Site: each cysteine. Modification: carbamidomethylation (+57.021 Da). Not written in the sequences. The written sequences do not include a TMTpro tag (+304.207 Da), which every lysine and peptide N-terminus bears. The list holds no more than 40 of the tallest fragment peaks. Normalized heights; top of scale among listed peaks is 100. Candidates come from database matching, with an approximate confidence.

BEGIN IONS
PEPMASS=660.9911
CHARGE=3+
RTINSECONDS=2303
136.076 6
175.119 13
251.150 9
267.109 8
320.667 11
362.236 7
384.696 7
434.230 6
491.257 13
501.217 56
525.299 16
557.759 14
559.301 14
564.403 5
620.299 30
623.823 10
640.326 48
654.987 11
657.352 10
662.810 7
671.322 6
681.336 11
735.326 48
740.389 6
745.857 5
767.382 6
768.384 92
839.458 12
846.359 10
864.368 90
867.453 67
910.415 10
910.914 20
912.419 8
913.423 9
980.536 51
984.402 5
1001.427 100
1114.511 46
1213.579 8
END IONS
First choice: GYDQVLHEDETTNR (prob. 0.99)
PTMs: only the fixed ones; Mass error: +0.3 ppm; Cleavages seen: 11 of 13; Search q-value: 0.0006; Protein: Guanine nucleotide-binding protein G(o) subunit alpha (Gnao1, P18872); Neutral mass: 1979.951 Da; Order not fixed by the main ion series: T11-N13
Assignments: 136.076 -> imm(Y), 175.119 -> y1, 251.150 -> int. LH, 267.109 -> int. HE, 362.236 -> b1, 491.257 -> y4, 501.217 -> y8^2+, 525.299 -> b2, 557.759 -> y9^2+, 559.301 -> b7^2+, 620.299 -> y5, 623.823 -> b8^2+, 640.326 -> b3, 654.987 -> p-18^3+, 662.810 -> y11-17^2+, 671.322 -> y11^2+, 681.336 -> b9^2+, 735.326 -> y6, 740.389 -> a4, 745.857 -> b10^2+, 768.384 -> b4, 839.458 -> a5, 846.359 -> y7-18, 864.368 -> y7, 867.453 -> b5, 980.536 -> b6, 984.402 -> y8-17, 1001.427 -> y8, 1114.511 -> y9, 1213.579 -> y10

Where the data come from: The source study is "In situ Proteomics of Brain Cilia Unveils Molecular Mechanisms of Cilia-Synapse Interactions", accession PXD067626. Source organism: Mus musculus. Recorded for this sample: extract: streptavidin-enriched biotinylated proteins; fraction: fraction 1. Digest: trypsin. Frag. method: HCD.